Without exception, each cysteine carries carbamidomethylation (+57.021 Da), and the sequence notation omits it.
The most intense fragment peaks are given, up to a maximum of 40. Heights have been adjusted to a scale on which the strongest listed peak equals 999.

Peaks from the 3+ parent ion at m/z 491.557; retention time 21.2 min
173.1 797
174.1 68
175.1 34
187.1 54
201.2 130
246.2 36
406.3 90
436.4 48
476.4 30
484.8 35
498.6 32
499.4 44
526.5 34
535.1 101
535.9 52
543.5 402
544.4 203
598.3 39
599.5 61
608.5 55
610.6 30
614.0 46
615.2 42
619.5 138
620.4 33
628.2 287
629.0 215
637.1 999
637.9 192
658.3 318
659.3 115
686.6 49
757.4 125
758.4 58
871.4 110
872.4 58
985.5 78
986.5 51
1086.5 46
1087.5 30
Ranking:
  TVGETNNVDHCAR, confident
Mods: only the fixed ones
Chemical formula: C57H93N21O23S
Theoretical neutral mass: 1471.6474 Da
Cleavages seen: 10 of 12
Measured neutral mass: 1471.649 Da
Residues the ladder does not order: D9-H10, A12-R13
Labelled peaks:
173.1 797 a2
174.1 68 ?
175.1 34 ?
187.1 54 ?
201.2 130 b2
246.2 36 y2
406.3 90 y3
436.4 48 y7 2+
476.4 30 ?
484.8 35 ?
498.6 32 ?
499.4 44 ?
526.5 34 ?
535.1 101 ?
535.9 52 ?
543.5 402 y9 2+
544.4 203 ?
598.3 39 ?
599.5 61 ?
608.5 55 y10 2+
610.6 30 ?
614.0 46 ?
615.2 42 ?
619.5 138 ?
620.4 33 ?
628.2 287 y11-H2O 2+ or y11-NH3 2+
629.0 215 ?
637.1 999 y11 2+
637.9 192 ?
658.3 318 y5
659.3 115 y5 iso1
686.6 49 y12 2+
757.4 125 y6
758.4 58 y6 iso1
871.4 110 y7
872.4 58 y7 iso1
985.5 78 y8
986.5 51 y8 iso1
1086.5 46 y9
1087.5 30 y9 iso1

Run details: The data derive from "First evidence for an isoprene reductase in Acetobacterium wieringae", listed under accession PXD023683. Sample conditions: organism: enrichment culture (Acetobacterium wieringae and Comamonas sp.); material: cells; medium: H2/bicarbonate minimal medium; treatment: isoprene; time: 10 days. The peptides result from digestion with trypsin. Instrument = Orbitrap Fusion Lumos; fragmentation = HCD. Fragment m/z values are accurate only to about 0.5.